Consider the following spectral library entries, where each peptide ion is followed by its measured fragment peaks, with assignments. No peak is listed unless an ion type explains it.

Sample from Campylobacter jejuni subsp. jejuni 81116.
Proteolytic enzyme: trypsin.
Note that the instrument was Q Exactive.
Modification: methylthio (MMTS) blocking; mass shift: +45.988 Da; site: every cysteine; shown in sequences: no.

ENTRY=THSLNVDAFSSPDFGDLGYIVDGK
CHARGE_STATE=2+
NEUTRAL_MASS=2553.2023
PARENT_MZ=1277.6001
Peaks
- 110.072/52 (imm(H))
- 120.081/34 (imm(F))
- 129.102/36 (y1-H2O)
- 136.076/41 (imm(Y))
- 147.112/27 (y1)
- 239.114/100 (b2)
- 308.135/24 (b3-H2O)
- 319.162/54 (y3)
- 326.145/52 (b3)
- 418.230/49 (y4)
- 421.221/25 (b4-H2O)
- 553.274/36 (b5)
- 652.335/27 (b6)
- 751.390/33 (y7)
- 767.368/32 (b7)
- 838.400/36 (b8)
- 864.475/21 (y8)
- 985.469/39 (b9)
- 1141.529/36 (b11-H2O)
- 1395.667/55 (y13)
Conf.: 90%